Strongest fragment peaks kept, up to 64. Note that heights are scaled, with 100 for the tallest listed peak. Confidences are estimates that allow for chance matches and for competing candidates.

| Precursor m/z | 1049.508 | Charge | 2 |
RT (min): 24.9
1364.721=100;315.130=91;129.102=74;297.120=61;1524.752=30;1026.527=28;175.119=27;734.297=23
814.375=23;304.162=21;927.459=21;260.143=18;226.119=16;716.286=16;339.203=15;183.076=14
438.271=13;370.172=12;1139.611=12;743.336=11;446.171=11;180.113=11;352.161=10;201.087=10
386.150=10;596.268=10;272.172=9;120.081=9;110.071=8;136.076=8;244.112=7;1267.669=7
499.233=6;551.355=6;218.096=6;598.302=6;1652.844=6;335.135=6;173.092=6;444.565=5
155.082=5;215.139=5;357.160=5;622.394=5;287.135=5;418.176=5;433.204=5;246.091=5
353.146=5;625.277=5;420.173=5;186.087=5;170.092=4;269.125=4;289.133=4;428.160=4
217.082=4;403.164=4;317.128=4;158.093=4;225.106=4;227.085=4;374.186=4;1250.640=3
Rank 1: EANMKC[+57.0215]PQIVIAFYEER
Reliability: 99%
Modifications: carbamidomethylation on C6 | Molecular formula: C92H144N24O28S2 | Matched intensity: 78% | Backbone bonds with an ion: 15 of 16 | Taxon: Homo sapiens | Residues whose order the peaks leave open: E1-A2
Identified fragments: 1364.721 is y11, 315.130 is b3, 297.120 is b3-H2O, 1524.752 is y12, 1026.527 is y8, 175.119 is y1, 734.297 is b6, 814.375 is y6, 304.162 is y2, 927.459 is y7, 260.143 is internal-MK, 226.119 is internal-PQ, 716.286 is b6-H2O, 339.203 is internal-PQI, 183.076 is b2-H2O, 438.271 is internal-PQIV, 1139.611 is y9, 743.336 is y5, 446.171 is b4, 201.087 is b2, 386.150 is internal-C[+57.0215]PQ, 596.268 is y4, 120.081 is immonium F, 136.076 is immonium Y, 1267.669 is y10, 499.233 is internal-C[+57.0215]PQI, 551.355 is internal-PQIVI, 218.096 is internal-NM-CO, 1652.844 is y13, 173.092 is a2, 622.394 is internal-PQIVIA, 287.135 is a3, 418.176 is a4, 433.204 is y3, 246.091 is internal-NM, 420.173 is internal-MKC[+57.0215], 186.087 is internal-AN, 289.133 is internal-KC[+57.0215], 428.160 is b4-H2O, 317.128 is internal-ANM, 158.093 is y1-NH3, 374.186 is internal-NMK, 1250.640 is y10-NH3

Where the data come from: Sample organism: Homo sapiens. Digestion was done with trypsin. MS2 fragmentation method: HCD.